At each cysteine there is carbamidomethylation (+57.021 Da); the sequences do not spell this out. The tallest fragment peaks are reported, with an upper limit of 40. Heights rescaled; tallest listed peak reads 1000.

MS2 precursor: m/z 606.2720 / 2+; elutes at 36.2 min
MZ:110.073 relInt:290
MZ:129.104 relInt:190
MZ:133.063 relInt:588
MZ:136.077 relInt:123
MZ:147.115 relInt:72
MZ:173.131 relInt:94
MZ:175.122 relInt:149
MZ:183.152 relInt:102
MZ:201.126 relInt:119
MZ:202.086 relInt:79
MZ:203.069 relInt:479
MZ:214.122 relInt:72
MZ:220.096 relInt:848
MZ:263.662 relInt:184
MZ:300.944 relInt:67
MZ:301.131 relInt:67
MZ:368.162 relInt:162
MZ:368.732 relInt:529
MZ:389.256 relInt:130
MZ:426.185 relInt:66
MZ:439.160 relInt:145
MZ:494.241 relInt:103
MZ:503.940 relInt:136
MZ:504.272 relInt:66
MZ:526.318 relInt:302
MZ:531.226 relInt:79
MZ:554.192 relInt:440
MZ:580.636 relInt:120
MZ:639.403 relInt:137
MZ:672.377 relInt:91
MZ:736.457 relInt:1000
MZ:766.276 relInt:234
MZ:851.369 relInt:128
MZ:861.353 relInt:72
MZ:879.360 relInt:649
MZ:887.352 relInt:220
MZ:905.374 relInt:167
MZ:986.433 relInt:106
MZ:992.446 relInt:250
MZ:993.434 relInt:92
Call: DGEHDPDLISN
ID confidence: very strong
PTMs: none; Elemental formula: C49H74N14O22; Monoisotopic mass: 1210.5102 Da; Precursor error: +15.9 ppm; Explained intensity: 49%; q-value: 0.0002; Measured neutral mass: 1210.529 Da; Stretches of unproven order: D1-H4, P6-D7
Ion assignments: 110.073 H immonium, 133.063 y1, 173.131 internal IS-CO, 201.126 internal IS, 202.086 y2-H2O, 203.069 y2-NH3, 220.096 y2, 439.160 b4, 554.192 b5, 766.276 b7, 851.369 a8, 861.353 b8-H2O, 879.360 b8, 992.446 b9

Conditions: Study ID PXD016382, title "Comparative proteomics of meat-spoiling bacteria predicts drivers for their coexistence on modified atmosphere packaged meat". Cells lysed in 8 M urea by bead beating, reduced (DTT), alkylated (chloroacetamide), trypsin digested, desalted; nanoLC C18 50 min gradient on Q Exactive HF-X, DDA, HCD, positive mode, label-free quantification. The sample: material: bacterial cells; medium: meat simulation medium; time: exponential growth phase. Enzyme used for proteolysis: trypsin. Fragmentation by HCD; spectra measured on Q Exactive HF-X.